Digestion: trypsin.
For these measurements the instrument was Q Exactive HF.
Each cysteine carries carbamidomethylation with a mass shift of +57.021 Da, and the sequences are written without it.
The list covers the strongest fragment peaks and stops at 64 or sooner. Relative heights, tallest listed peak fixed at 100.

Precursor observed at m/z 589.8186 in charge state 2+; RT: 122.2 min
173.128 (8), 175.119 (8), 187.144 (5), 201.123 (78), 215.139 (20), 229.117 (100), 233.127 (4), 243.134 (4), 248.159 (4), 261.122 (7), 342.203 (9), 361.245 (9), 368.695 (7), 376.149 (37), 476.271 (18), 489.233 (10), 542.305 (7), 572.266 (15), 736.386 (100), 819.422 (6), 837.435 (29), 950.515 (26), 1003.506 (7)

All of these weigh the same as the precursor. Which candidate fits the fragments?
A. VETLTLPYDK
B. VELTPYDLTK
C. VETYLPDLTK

Option B. b and y ions matched in the spectrum: 4 for A, 9 for B and 5 for C.

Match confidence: 0.99
Identified fragments:
187.144 int(LT-CO)
201.123 a2
215.139 int(LT)
229.117 b2
233.127 int(PY-CO)
243.134 int(EL)
248.159 y2
261.122 int(PY)
342.203 b3
361.245 y3
368.695 y6++
376.149 int(PYD)
476.271 y4
489.233 int(PYDL)
736.386 y6
819.422 y7-H2O
837.435 y7
950.515 y8